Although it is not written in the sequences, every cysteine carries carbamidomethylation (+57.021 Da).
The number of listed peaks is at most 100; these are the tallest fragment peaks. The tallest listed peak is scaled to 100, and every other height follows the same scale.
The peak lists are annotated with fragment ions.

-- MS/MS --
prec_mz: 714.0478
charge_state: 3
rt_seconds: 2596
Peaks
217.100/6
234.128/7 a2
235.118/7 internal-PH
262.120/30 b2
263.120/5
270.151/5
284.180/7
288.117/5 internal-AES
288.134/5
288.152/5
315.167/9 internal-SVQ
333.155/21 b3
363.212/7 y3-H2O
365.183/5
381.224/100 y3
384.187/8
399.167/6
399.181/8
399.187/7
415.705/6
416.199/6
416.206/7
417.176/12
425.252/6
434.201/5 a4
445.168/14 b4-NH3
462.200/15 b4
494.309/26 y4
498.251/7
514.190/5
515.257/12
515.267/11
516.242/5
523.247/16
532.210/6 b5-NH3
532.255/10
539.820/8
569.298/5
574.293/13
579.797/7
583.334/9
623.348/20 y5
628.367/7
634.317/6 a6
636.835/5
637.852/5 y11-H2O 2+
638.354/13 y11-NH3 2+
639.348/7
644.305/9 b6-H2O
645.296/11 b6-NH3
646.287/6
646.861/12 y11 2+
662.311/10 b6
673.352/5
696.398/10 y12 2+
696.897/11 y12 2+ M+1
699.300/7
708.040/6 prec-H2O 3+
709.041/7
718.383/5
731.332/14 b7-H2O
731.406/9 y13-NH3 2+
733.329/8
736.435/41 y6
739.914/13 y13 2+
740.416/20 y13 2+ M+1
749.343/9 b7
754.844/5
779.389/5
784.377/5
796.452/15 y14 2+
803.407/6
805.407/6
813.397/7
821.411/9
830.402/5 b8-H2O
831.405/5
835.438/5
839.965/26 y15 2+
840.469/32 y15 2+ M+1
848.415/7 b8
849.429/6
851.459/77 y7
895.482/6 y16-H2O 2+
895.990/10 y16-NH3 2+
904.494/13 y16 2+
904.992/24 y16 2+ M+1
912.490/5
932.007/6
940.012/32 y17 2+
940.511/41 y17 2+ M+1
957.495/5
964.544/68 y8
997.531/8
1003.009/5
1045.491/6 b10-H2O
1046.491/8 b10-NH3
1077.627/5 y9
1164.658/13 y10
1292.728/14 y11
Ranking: {"FNAESLSVQSLLDLEIPHK": "almost certain, 99%"}
Modified residues: none
Elemental formula: C96H154N24O31
Precursor error: +0.2 ppm
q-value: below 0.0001
Neutral mass: 2139.122 Da
Residues whose order the peaks leave open: F1-N2, P17-K19

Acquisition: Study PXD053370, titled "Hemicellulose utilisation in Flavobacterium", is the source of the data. This one is from Flavobacterium sp. F52. Conditions of this sample: strain: DSM2064 (UW101); material: whole cells; medium: minimal A medium with xyloglucan. The peptides result from digestion with trypsin. The mass spectrometer used for acquisition was Orbitrap Fusion.